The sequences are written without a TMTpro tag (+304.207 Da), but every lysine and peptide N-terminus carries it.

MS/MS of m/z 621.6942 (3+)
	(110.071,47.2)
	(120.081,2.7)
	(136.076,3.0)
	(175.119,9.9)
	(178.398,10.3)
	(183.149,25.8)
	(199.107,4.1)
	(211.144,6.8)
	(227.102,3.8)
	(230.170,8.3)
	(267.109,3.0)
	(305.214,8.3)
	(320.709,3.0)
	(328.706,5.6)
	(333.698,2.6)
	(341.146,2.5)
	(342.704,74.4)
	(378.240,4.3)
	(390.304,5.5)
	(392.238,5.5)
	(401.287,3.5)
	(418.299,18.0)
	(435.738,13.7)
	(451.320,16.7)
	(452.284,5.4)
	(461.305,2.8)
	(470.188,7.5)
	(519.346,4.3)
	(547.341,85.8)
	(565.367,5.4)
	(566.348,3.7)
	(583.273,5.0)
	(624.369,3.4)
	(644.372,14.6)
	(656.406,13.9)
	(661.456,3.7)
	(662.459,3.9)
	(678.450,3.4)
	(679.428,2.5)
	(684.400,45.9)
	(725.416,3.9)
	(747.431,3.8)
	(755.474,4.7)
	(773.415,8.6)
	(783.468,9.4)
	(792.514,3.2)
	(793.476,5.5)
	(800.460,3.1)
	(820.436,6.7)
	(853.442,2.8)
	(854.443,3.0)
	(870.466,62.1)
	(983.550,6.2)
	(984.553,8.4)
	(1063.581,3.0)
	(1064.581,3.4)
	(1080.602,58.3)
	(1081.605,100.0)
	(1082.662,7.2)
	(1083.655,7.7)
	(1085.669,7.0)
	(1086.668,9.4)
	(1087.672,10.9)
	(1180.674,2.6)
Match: IEHVPLPENEIIR
Estimated confidence: high, 99%
Other contenders: -
Modified residues: only the fixed ones
Formula: C78[13C]7H140N20[15N]2O24
Precursor mass error: +1.1 ppm
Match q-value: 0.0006
Species: Saccharomyces cerevisiae
Observed mass: 1862.061 Da
Order not shown by the fragments: N9-E10
Annotation: Imm-H 110.071, y1 175.119, int PL-CO 183.149, int PE-CO 199.107, int PL 211.144, int PE 227.102, int EH 267.109, intact tag 305.214, b3-H2O²⁺ 333.698, int PEN 341.146, b3²⁺ 342.704, a1 390.304, b4²⁺ 392.238, y3 401.287, b1 418.299, y7²⁺ 435.738, int PENE 470.188, a2 519.346, b2 547.341, int PENEI 583.273, y5 644.372, a3 656.406, b3 684.400, a4 755.474, y6 773.415, b4 783.468, y7-NH3 853.442, y7-NH3 isotope 854.443, y7 870.466, y8 983.550, y9-NH3 1063.581, y9-NH3 isotope 1064.581, y9 1080.602

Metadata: Taxonomy: Saccharomyces cerevisiae. Sample details: strain: W303; material: cells; genotype: wild type; medium: YEPD (yeast extract, peptone, glucose); method: TMT isobaric labelling. Cleaved with trypsin. Fragmentation mode: HCD.